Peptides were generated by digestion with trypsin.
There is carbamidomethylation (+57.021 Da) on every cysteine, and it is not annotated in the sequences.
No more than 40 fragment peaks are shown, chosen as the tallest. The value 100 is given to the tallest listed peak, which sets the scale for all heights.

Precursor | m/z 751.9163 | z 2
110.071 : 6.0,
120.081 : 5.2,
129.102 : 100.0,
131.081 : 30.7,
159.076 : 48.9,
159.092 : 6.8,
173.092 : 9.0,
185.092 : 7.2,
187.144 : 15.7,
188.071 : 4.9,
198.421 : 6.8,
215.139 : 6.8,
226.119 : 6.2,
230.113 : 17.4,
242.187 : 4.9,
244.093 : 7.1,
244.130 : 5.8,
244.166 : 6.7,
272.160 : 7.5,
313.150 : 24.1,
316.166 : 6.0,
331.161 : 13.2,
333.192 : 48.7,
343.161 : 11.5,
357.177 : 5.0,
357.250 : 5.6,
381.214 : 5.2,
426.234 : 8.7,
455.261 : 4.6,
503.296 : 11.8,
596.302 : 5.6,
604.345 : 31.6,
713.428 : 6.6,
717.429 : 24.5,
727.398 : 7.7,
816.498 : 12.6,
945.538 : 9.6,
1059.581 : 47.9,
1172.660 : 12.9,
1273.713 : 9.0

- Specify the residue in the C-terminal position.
  Residue: tryptophan (W).

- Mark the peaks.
  a2 131.081 | b2 159.076 | W immonium 159.092 | int(AT) 173.092 | int(TL-CO) 187.144 | int(TL) 215.139 | int(AAT-H2O) 226.119 | b3 230.113 | int(IK) 242.187 | int(NE) 244.093 | int(AAT) 244.130 | int(ITG) 272.160 | b4-H2O 313.150 | y2-NH3 316.166 | b4 331.161 | y2 333.192 | int(NEV) 343.161 | int(LNE) 357.177 | b5-H2O 426.234 | y4 503.296 | y5 604.345 | y6 717.429 | y7 816.498 | y8 945.538 | y9 1059.581 | y10 1172.660 | y11 1273.713

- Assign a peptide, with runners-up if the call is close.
  SAATLNEVITGIKW (confident, 99%)

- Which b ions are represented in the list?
  b2, b3 and b4.

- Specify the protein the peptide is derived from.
  L-lactate dehydrogenase (G4VQZ5), residues 319 to 332.